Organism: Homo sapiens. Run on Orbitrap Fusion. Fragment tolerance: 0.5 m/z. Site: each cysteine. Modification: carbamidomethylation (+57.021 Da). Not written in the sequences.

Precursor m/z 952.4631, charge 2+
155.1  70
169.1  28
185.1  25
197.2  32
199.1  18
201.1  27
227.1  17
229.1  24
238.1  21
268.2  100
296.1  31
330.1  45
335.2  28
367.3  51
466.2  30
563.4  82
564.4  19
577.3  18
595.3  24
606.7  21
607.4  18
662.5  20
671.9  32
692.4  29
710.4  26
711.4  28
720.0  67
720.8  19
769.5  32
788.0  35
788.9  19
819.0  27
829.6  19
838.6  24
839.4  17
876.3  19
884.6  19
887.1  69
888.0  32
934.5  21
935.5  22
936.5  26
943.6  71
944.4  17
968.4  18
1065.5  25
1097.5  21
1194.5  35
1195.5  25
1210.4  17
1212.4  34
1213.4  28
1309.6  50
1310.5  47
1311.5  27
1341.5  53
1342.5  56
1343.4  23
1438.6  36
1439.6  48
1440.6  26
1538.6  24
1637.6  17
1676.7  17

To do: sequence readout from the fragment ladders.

A neutral mass of 1902.912 Da follows from the precursor at m/z 952.4631 with charge 2+.

y series, read from the C-terminus, starting from water plus a proton (19.018):
y 155.1: +136.1 = an unresolved gap
y 268.2: +113.1 = L/I
y 367.3: +99.1 = V
y 563.4: +196.1 = a gap (could be P + V, in either order)
y 692.4: +129.0 = E
y 936.5: +244.1 = a gap (could be D + E, or F + P, or L/I + M, or M(+15.99) + P, in either order)
y 1065.5: +129.0 = E
y 1194.5: +129.0 = E
y 1309.6: +115.1 = D
y 1438.6: +129.0 = E
Whole peptide (MH+) minus the last y ion: 465.3 = an unresolved gap

We read the b series from the N-terminus, starting from a proton (1.007):
b2 229.1: +228.1 = a gap (could be D + L/I, or E + V, or M + P, or N + N, in either order)
b3 330.1: +101.0 = T
b5 595.3: +265.2 = a gap (could be H + K/Q, in either order)
b6 710.4: +115.1 = D
b7 839.4: +129.0 = E
b8 968.4: +129.0 = E
b9 1097.5: +129.1 = E
b10 1212.4: +114.9 = D
b11 1341.5: +129.1 = E

Given the precursor mass, the b ion at 330.1 and the y ion at 1438.6 break bonds that are 136.2 apart: an unresolved gap

Partial sequence: {228.1}T{136.2}EDEEEDE{196.1}VL{136.1}. L is written for L/I.

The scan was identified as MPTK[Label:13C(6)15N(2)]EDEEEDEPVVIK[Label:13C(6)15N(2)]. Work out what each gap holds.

MP accounts for the 228.1 gap (calc. 228.093).
K[Label:13C(6)15N(2)] accounts for the 136.2 gap (calc. 136.109).
PV accounts for the 196.1 gap (calc. 196.121).
K[Label:13C(6)15N(2)] accounts for the 136.1 gap (calc. 136.109).
Total: 1902.910 Da calculated, 1902.912 Da from the precursor.

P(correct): 99%
Fragment assignments:
* 155.1 = y_1
* 268.2 = y_2
* 367.3 = y_3
* 563.4 = y_5
* 692.4 = y_6
* 936.5 = y_8
* 1065.5 = y_9
* 1194.5 = y_10
* 1309.6 = y_11
* 1438.6 = y_12
* 788.0 = y_13^2+
* 838.6 = y_14^2+
* 887.1 = y_15^2+
* 229.1 = b_2
* 330.1 = b_3
* 595.3 = b_5
* 710.4 = b_6
* 839.4 = b_7
* 968.4 = b_8
* 1097.5 = b_9
* 1212.4 = b_10
* 1341.5 = b_11
* 769.5 = b_13^2+
* 819.0 = b_14^2+
* 577.3 = b_5-18
* 201.1 = a_2
* 466.2 = b_4 or y_4
* 720.0 = y_12^2+ or b_12^2+
* 943.6 = precursor-18^2+
* 564.4 = y_5 isotope
* 1213.4 = b_10 isotope
* 1310.5 = y_11 isotope
* 1342.5 = b_11 isotope